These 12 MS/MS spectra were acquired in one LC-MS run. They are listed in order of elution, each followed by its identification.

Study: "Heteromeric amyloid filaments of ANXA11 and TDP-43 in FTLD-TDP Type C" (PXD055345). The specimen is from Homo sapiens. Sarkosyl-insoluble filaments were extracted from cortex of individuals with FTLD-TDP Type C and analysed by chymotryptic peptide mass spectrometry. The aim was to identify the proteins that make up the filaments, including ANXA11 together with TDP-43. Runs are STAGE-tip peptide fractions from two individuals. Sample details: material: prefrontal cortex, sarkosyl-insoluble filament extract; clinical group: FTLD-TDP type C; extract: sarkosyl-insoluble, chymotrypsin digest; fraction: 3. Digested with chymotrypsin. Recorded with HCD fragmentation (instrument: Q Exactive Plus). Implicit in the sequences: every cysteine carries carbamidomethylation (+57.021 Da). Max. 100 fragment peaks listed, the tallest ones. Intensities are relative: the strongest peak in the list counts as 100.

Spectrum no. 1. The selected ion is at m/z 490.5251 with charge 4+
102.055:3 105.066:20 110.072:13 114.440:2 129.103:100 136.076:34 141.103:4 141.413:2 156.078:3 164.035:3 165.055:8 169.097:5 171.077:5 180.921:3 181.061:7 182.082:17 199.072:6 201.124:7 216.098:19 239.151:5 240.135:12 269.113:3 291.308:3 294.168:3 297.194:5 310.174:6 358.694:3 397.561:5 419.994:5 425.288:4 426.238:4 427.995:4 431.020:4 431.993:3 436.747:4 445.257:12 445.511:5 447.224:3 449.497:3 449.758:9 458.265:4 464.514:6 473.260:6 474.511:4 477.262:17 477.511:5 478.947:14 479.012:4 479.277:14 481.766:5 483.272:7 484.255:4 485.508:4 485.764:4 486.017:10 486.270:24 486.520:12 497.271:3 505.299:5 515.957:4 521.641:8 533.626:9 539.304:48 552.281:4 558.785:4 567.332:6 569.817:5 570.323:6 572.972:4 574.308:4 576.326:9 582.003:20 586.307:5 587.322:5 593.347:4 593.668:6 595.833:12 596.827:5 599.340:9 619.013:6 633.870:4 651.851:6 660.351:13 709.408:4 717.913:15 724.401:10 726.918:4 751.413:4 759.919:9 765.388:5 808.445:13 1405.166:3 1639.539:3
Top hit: SQKPAKEGPRLSKNQKY (secure, 99%)
Modifications: none
Calculated monoisotopic mass: 1958.0698 Da
Precursor error: +0.8 ppm
Intensity explained: 39%
Bond coverage: 11 of 16
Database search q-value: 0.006
Ions assigned: immonium E (102.055), immonium Y (136.076), y1 (182.082), b2-NH3 (199.072), b2 (216.098), y7 3+ (294.168), int(KPA) (297.194), y2 (310.174), y10 3+ (397.561), int(KPAK) (425.288), int(PAKE) (426.238), y12 3+ (483.272), p-H2O 4+ (486.017), p-NH3 4+ (486.270), p-NH3 4+ isotope (486.520), y14 3+ (539.304), y4 (552.281), y9 2+ (567.332), y15 3+ (582.003), y10-NH3 2+ (587.322), b16 3+ (593.347), y10 2+ (595.833), y11-NH3 2+ (651.851), y11 2+ (660.351), y12 2+ (724.401), b7-H2O (751.413), y13 2+ (759.919), y14 2+ (808.445)

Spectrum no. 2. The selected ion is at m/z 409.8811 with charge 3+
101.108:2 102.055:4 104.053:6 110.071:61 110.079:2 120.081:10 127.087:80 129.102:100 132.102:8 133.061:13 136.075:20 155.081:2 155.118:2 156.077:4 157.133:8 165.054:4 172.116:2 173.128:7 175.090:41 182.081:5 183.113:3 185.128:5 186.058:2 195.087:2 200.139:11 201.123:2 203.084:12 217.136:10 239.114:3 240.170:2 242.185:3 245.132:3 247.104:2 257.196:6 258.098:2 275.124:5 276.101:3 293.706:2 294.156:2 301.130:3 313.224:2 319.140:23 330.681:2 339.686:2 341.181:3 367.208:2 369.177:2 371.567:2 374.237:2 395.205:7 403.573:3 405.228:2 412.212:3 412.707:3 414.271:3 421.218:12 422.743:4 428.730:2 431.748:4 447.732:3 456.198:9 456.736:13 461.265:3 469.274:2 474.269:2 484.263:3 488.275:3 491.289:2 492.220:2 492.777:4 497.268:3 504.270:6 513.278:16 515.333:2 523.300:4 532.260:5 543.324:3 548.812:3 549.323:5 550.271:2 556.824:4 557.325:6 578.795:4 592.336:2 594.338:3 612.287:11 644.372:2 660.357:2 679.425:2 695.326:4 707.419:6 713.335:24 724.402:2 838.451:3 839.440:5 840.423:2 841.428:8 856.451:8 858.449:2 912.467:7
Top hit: AMLAKTGVHHY (secure, 99%)
Modifications: none
Calculated monoisotopic mass: 1226.6230 Da
Precursor error: -1.3 ppm
Intensity explained: 41%
Bond coverage: 9 of 10
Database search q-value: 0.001
Ions assigned: immonium K (101.108), immonium M (104.053), immonium H (110.071), immonium Y (136.075), a2 (175.090), y1 (182.081), b2 (203.084), int(GVH) (294.156), y2-H2O (301.130), int(LAK) (313.224), y2 (319.140), int(TGVH) (395.205), y7-H2O 2+ (412.212), y7-NH3 2+ (412.707), int(LAKT) (414.271), y7 2+ (421.218), y8-H2O 2+ (447.732), y3 (456.198), y8 2+ (456.736), y9-H2O 2+ (504.270), y9 2+ (513.278), y10 2+ (578.795), y5 (612.287), y6-H2O (695.326), y6 (713.335), y7 (841.428), y8 (912.467)

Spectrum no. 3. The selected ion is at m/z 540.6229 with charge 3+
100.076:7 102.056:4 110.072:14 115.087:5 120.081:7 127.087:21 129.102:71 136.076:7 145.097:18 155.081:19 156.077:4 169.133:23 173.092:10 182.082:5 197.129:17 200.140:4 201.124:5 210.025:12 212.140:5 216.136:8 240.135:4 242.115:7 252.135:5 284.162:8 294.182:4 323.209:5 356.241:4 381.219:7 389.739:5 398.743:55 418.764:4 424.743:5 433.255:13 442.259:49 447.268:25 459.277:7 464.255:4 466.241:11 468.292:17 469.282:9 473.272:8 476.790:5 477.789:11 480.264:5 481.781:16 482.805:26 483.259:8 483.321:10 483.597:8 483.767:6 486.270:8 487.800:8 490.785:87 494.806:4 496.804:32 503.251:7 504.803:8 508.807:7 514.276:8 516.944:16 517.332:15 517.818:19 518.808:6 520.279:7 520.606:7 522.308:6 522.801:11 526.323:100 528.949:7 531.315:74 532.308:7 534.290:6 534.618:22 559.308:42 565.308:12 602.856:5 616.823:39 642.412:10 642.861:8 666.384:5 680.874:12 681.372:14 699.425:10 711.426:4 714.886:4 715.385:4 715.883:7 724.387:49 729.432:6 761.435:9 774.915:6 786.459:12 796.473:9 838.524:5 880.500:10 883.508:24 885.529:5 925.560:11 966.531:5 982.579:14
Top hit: ATSKDAREPVVGARY (secure, 99%)
Modifications: none
Calculated monoisotopic mass: 1618.8427 Da
Precursor error: +2.6 ppm
Intensity explained: 24%
Bond coverage: 9 of 14
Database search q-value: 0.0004
Ions assigned: immonium E (102.056), immonium Y (136.076), a2 (145.097), b2-H2O (155.081), b2 (173.092), y1 (182.082), b3-H2O (242.115), y7 2+ (381.219), y4 (466.241), y13 3+ (483.259), y13 3+ isotope (483.597), b5 (503.251), y14 3+ (516.944), p-H2O 3+ (534.618), y10 2+ (559.308), y5 (565.308), y11 2+ (616.823), y12 2+ (680.874), y12 2+ isotope (681.372), y13-H2O 2+ (715.385), y13-NH3 2+ (715.883), y13 2+ (724.387), y7 (761.435), y14 2+ (774.915)

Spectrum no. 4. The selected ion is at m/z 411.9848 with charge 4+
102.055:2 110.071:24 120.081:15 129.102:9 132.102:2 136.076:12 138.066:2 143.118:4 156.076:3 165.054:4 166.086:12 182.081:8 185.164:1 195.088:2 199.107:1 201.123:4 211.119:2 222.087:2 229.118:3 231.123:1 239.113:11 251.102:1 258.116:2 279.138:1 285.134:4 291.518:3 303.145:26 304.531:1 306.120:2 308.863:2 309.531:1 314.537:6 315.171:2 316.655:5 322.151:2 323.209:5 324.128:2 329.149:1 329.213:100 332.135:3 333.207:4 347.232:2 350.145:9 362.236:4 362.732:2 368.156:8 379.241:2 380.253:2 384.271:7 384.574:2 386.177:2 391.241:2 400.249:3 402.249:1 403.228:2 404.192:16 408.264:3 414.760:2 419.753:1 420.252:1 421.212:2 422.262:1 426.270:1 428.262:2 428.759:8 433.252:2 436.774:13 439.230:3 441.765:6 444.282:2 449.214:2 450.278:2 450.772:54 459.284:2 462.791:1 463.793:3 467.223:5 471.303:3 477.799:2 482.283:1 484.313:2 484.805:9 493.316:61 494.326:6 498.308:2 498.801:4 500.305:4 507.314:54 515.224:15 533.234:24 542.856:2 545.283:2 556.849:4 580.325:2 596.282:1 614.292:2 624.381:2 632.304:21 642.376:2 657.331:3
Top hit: RTRVKTTGIVETHF (secure, 99%)
Modifications: none
Calculated monoisotopic mass: 1643.9107 Da
Precursor error: -0.4 ppm
Intensity explained: 49%
Bond coverage: 7 of 13
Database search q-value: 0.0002
Ions assigned: immonium E (102.055), immonium H (110.071), immonium F (120.081), y1 (166.086), int(VE-CO) (201.123), int(TH-CO) (211.119), int(VE) (229.118), int(TH) (239.113), y4-H2O 2+ (258.116), y2-H2O (285.134), y2 (303.145), y5 2+ (316.655), int(ETH-H2O) (350.145), b6-H2O 2+ (362.732), int(ETH) (368.156), int(RVK) (384.271), y3 (404.192), b7 2+ (422.262), b8-H2O 2+ (441.765), b8 2+ (450.772), int(VETH) (467.223), b9-H2O 2+ (498.308), b9-NH3 2+ (498.801), b9 2+ (507.314), y4-H2O (515.224), y4 (533.234), b10 2+ (556.849), y5-H2O (614.292), y5 (632.304)

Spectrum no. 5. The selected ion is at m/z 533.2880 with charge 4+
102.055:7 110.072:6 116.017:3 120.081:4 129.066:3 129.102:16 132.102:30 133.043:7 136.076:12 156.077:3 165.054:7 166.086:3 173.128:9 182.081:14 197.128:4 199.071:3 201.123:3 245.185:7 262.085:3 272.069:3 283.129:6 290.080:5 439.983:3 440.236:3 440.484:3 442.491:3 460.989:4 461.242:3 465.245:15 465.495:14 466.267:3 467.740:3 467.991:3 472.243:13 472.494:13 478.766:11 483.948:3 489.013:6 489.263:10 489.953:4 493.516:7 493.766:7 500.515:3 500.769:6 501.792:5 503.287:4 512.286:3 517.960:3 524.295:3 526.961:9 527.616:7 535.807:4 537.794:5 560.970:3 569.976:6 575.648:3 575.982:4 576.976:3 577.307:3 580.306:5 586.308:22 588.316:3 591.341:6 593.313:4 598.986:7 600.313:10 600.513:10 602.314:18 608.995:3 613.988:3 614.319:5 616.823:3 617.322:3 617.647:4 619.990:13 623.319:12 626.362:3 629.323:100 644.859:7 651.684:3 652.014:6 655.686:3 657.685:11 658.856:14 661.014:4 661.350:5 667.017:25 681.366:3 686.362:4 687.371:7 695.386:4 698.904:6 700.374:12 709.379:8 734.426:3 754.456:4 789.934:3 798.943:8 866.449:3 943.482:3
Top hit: SERIRGTVGPKSKAECEIL (probable, 90%)
Modifications: only the fixed ones
Calculated monoisotopic mass: 2129.1263 Da
Precursor error: -1.6 ppm
Intensity explained: 33%
Bond coverage: 8 of 18
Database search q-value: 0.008
Ions assigned: immonium E (102.055), y1 (132.102), immonium C(cam) (133.043), b2-H2O (199.071), y2 (245.185), b13 3+ (466.267), b9 2+ (478.766), b14 3+ (489.953), b16 3+ (586.308), b11 2+ (591.341), b17 3+ (629.323), b18 3+ (667.017), b13 2+ (698.904), b14 2+ (734.426), b15-H2O 2+ (789.934), b15 2+ (798.943), b17 2+ (943.482)

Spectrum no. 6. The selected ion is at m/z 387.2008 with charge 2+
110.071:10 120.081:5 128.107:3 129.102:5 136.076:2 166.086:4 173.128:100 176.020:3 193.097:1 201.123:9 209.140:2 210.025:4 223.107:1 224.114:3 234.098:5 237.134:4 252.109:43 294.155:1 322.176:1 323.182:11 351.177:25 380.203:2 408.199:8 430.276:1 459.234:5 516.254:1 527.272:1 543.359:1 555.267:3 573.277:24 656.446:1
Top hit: SLGGHVGF (secure, 99%)
Modifications: none
Calculated monoisotopic mass: 772.3868 Da
Precursor error: +0.3 ppm
Intensity explained: 81%
Bond coverage: 6 of 7
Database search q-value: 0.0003
Ions assigned: immonium H (110.071), immonium F (120.081), y1 (166.086), a2 (173.128), b2 (201.123), int(HV-CO) (209.140), y2 (223.107), int(HV) (237.134), int(GGH) (252.109), int(GHV) (294.155), y3 (322.176), int(GGHV) (351.177), y4 (459.234), y5 (516.254), y6 (573.277)

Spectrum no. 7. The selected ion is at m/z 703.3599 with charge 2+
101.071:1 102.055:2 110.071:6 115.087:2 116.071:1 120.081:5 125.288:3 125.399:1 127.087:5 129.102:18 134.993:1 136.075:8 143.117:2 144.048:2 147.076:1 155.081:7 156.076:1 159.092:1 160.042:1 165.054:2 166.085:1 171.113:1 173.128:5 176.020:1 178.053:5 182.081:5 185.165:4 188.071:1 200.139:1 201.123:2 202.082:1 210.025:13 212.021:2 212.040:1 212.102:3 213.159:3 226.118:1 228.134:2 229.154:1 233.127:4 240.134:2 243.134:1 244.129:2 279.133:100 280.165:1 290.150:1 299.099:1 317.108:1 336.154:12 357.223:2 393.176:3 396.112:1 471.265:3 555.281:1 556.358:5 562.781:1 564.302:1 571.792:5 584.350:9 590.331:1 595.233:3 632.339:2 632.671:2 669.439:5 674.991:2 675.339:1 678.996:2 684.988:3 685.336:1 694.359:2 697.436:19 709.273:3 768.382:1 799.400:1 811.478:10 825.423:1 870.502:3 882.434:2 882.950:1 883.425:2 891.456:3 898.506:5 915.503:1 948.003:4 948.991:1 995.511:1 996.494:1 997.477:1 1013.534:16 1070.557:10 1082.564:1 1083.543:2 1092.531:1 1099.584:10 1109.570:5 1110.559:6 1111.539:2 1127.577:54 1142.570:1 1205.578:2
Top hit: TVRNIINSDGGPY (secure, 99%)
Modifications: none
Calculated monoisotopic mass: 1404.6997 Da
Precursor error: +3.9 ppm
Intensity explained: 67%
Bond coverage: 11 of 12
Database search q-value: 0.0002
Ions assigned: int(GP-CO) (127.087), immonium Y (136.075), int(GP) (155.081), a2 (173.128), y1 (182.081), int(NI-CO) (200.139), b2 (201.123), int(NS) (202.082), int(GGP) (212.102), int(NI) (228.134), y2 (279.133), int(NSD-H2O) (299.099), int(NSD) (317.108), y3 (336.154), b3 (357.223), y4 (393.176), b4 (471.265), a5 (556.358), b5 (584.350), y6 (595.233), a6 (669.439), b6 (697.436), y7 (709.273), b7 (811.478), b8 (898.506), b9 (1013.534), b10 (1070.557), a11 (1099.584), b11-H2O (1109.570), b11-NH3 (1110.559), b11 (1127.577), y11 (1205.578)

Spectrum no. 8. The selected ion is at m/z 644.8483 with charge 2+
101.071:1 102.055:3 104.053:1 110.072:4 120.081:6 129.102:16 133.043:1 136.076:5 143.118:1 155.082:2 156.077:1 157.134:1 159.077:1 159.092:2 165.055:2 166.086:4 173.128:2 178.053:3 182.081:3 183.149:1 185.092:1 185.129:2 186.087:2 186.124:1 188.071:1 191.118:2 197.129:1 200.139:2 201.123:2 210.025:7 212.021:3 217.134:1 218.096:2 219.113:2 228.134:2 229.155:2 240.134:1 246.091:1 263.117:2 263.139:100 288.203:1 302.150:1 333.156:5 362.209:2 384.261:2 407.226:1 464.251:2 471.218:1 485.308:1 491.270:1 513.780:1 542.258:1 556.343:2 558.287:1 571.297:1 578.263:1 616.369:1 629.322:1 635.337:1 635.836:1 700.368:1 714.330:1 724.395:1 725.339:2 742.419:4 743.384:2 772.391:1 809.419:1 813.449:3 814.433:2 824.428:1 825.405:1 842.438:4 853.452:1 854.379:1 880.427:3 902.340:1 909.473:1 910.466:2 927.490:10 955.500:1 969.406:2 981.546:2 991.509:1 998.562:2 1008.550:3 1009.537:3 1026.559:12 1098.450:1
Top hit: LAKATAGEANVPF (secure, 99%)
Modifications: none
Calculated monoisotopic mass: 1287.6823 Da
Precursor error: -0.2 ppm
Intensity explained: 58%
Bond coverage: 9 of 12
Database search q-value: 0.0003
Ions assigned: immonium E (102.055), immonium F (120.081), a2 (157.134), y1 (166.086), b2 (185.129), int(AN) (186.087), int(VP) (197.129), int(AK) (200.139), y2 (263.139), y3 (362.209), b4 (384.261), b9 2+ (407.226), b10 2+ (464.251), b5 (485.308), b11 2+ (513.780), b6 (556.343), p-H2O 2+ (635.836), b8-H2O (724.395), b8 (742.419), b9 (813.449), b10-H2O (909.473), b10-NH3 (910.466), b10 (927.490), a11 (998.562), b11-H2O (1008.550), b11-NH3 (1009.537), b11 (1026.559)
Further peaks fit a co-eluting peptide: EHAKALWEDEGVRACY [z=3] - y1 (182.081), y6 (725.339), y7 (854.379), y8 (969.406), y9 (1098.450)

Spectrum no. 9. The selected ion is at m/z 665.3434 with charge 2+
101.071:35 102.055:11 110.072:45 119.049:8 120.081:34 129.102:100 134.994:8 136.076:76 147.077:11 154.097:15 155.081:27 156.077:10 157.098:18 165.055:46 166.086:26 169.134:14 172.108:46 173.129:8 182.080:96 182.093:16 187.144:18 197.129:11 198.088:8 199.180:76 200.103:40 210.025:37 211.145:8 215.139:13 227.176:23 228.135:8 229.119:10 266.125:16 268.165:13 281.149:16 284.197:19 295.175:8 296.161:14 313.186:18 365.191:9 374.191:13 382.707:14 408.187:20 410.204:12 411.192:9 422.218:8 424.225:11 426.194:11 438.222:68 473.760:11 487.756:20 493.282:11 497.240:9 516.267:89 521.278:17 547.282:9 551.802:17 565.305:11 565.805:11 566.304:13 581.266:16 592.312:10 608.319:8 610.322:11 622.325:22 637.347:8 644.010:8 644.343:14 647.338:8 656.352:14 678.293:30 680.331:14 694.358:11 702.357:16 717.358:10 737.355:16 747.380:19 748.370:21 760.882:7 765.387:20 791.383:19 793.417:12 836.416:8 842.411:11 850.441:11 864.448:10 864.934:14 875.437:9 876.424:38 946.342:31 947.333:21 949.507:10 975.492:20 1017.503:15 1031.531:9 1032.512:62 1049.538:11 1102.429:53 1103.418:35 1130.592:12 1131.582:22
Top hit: QAIDSIHQVGVY (secure, 99%)
Modifications: none
Calculated monoisotopic mass: 1328.6725 Da
Precursor error: -0.2 ppm
Intensity explained: 53%
Bond coverage: 6 of 11
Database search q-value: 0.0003
Ions assigned: a1 (101.071), immonium H (110.072), int(VG-CO) (129.102), immonium Y (136.076), int(VG) (157.098), a2 (172.108), y1 (182.080), b2-H2O (182.093), b2 (200.103), int(QV) (228.135), int(ID) (229.119), int(HQ) (266.125), y2 (281.149), b3-H2O (295.175), b3-NH3 (296.161), b3 (313.186), int(HQV) (365.191), b7-H2O 2+ (374.191), b4-H2O (410.204), b4-NH3 (411.192), b8-H2O 2+ (438.222), b9-H2O 2+ (487.756), b5-H2O (497.240), b10-H2O 2+ (516.267), y5 (565.305), y10 2+ (565.805), b11-NH3 2+ (566.304), y11-H2O 2+ (592.312), b6-H2O (610.322), y6 (702.357), b7-H2O (747.380), b7-NH3 (748.370), b7 (765.387), b8-H2O (875.437), b8-NH3 (876.424), b9-NH3 (975.492), y9 (1017.503), b10-H2O (1031.531), b10-NH3 (1032.512), b10 (1049.538), y10 (1130.592), b11-NH3 (1131.582)

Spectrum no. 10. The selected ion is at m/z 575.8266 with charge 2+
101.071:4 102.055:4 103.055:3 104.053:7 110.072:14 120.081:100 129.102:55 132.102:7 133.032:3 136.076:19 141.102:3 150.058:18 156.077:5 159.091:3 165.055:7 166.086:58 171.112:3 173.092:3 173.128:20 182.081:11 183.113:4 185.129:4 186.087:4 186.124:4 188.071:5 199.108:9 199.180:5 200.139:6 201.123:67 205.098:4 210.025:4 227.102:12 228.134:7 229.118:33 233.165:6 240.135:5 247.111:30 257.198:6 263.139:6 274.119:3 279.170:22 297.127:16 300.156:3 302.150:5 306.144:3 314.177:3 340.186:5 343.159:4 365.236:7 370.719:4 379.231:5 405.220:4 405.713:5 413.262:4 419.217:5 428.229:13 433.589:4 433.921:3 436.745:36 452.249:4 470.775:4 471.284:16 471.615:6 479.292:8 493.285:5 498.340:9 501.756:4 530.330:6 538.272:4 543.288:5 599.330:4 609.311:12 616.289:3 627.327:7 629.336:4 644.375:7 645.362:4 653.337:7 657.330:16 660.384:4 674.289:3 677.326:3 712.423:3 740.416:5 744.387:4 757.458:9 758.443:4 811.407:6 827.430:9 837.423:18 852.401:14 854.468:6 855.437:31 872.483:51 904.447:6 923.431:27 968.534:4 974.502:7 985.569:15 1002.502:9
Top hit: KKTTANLDLF (secure, 99%)
Modifications: none
Calculated monoisotopic mass: 1149.6394 Da
Precursor error: -0.6 ppm
Intensity explained: 32%
Bond coverage: 6 of 9
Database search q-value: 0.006
Ions assigned: immonium F (120.081), y1 (166.086), b2 (257.198), y2 (279.170), b6-NH3 2+ (314.177), int(NLD) (343.159), b7-NH3 2+ (370.719), b7 2+ (379.231), b8-NH3 2+ (428.229), b8 2+ (436.745), b9 2+ (493.285), b5 (530.330), b6 (644.375), b7 (757.458), b8-H2O (854.468), b8 (872.483), b9-NH3 (968.534), b9 (985.569)

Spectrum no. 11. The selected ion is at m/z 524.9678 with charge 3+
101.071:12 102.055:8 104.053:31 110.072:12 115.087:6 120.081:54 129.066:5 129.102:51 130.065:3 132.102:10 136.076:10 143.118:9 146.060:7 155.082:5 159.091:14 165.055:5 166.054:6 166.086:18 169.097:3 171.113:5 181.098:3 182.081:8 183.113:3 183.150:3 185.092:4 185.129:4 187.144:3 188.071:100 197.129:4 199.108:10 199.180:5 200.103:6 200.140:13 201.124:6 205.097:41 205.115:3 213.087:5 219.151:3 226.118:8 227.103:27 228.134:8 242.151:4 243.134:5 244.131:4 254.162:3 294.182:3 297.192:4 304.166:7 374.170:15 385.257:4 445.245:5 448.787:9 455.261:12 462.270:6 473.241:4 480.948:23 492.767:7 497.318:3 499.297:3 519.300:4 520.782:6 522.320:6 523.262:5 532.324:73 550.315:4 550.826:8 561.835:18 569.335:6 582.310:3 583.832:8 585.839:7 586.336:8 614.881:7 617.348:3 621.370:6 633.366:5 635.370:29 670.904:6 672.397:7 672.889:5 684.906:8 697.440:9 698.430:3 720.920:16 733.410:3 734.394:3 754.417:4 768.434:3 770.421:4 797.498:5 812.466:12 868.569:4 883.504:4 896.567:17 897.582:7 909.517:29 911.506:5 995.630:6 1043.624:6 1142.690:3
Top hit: RVKDKVAVPEFVW (secure, 99%)
Modifications: none
Calculated monoisotopic mass: 1571.8824 Da
Precursor error: -0.5 ppm
Intensity explained: 23%
Bond coverage: 7 of 12
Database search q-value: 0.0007
Ions assigned: immonium E (102.055), b2-NH3 2+ (120.081), immonium W (159.091), y1 (205.097), y2 (304.166), int(PEF) (374.170), b8 2+ (448.787), int(VPEF) (473.241), b9 2+ (497.318), b4 (499.297), b10 2+ (561.835), b11 2+ (635.370), b12 2+ (684.906), b7 (797.498), a8 (868.569), b8 (896.567)

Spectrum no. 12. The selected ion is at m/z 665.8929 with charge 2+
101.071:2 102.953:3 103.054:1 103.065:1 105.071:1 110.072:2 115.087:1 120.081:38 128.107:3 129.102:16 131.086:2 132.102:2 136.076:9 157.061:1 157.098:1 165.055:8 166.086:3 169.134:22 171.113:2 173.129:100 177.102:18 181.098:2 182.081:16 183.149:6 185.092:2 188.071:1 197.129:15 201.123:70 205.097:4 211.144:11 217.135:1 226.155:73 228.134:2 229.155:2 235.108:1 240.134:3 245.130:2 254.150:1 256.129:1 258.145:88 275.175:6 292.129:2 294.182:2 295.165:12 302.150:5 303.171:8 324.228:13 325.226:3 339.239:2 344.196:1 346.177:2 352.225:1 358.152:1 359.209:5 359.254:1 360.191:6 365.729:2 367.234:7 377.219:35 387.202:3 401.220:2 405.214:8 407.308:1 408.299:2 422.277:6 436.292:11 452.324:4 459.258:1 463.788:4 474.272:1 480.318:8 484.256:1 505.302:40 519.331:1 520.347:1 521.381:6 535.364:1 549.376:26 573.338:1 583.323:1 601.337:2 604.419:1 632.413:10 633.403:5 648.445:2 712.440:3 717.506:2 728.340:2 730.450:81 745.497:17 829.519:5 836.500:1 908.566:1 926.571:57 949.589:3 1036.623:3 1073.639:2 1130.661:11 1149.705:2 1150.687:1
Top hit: SIGFPVPKPILY (secure, 99%)
Modifications: none
Calculated monoisotopic mass: 1329.7697 Da
Precursor error: +1.2 ppm
Intensity explained: 84%
Bond coverage: 9 of 11
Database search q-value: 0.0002
Ions assigned: immonium F (120.081), immonium Y (136.076), int(PV-CO) (169.134), int(IG) (171.113), a2 (173.129), int(GF-CO) (177.102), y1 (182.081), int(PI-CO) (183.149), int(PV) (197.129), b2 (201.123), int(GF) (205.097), int(PI) (211.144), int(FP-CO) (217.135), int(PK) (226.155), b3-H2O (240.134), int(FP) (245.130), b3 (258.145), int(PVP) (294.182), y2 (295.165), int(GFP) (302.150), int(PIL) (324.228), int(VPK) (325.226), int(KPI) (339.239), int(FPV) (344.196), y6 2+ (365.729), a4 (377.219), b4-H2O (387.202), int(GFPV) (401.220), b4 (405.214), int(PVPK) (422.277), int(PKPI) (436.292), int(KPIL) (452.324), y8 2+ (463.788), b5-H2O (484.256), y4 (505.302), int(PVPKP) (519.331), int(PKPIL) (549.376), a6 (573.338), b6-H2O (583.323), b6 (601.337), int(PVPKPI) (632.413), y5 (633.403), y6 (730.450), y7 (829.519), y8 (926.571), b10 (1036.623), y9 (1073.639), y10 (1130.661), b11 (1149.705)